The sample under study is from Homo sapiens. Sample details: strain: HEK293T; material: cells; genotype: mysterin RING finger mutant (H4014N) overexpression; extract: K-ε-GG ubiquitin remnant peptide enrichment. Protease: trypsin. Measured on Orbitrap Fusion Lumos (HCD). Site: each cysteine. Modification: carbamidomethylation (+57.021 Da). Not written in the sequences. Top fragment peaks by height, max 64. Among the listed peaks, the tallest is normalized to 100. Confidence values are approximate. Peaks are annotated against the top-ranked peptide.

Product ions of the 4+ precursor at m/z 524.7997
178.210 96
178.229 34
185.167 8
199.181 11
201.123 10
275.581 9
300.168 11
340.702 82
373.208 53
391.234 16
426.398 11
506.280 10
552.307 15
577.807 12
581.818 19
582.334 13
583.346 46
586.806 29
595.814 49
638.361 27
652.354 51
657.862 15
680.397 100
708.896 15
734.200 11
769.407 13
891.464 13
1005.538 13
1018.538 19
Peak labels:
y6	680.40
y6++	340.70
y3	373.21
b11++	652.35
b10++	595.81
y5	583.35
b10-H2O++	586.81
b12++	708.90
b2	300.17
Assignment: GK[+114.0429]LEEAHPTLIIPPLPEK (prob. 90%)
Mods: a diglycine remnant of ubiquitin on K2; Molecular formula: C96H158N24O28; Error: +0.9 ppm; Matched intensity: 54%; Bonds covered: 6 of 17; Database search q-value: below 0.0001; Organism: Homo sapiens; Order not fixed by the main ion series: G1-K2, L3-L10, P14-L15, P16-K18